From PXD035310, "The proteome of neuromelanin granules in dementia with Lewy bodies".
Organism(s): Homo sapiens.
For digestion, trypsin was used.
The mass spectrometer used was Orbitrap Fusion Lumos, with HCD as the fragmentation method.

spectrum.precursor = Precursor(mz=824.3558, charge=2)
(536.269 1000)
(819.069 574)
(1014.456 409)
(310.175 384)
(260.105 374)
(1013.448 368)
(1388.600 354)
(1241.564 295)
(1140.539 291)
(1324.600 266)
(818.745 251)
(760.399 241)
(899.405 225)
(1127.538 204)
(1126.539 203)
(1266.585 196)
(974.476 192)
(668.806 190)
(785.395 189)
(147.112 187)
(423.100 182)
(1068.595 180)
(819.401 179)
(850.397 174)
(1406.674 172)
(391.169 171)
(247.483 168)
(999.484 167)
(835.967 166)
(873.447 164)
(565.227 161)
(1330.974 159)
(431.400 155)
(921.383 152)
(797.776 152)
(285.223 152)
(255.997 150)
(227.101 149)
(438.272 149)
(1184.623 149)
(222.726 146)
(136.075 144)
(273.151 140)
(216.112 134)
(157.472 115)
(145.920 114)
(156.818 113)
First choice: VC[+57.0215]M[+15.9949]DLNDTFPEYK (secure)
Precursor mass error: +0.9 ppm | Matched intensity: 44% | Backbone bonds with an ion: 8 of 12 | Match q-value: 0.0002 | From protein: Guanine deaminase (GDA, Q9Y2T3)
Marked peaks:
imm. Y 136.08
y1 147.11
b2 260.11
y2 310.18
int C[+57.0215]M[+15.9949]D 423.10
y4 536.27
y7 899.41
y8 1013.45
y8 isotope 1014.46
y9 1126.54
y9 isotope 1127.54
y10 1241.56
y11-CH4SO 1324.60
y11 1388.60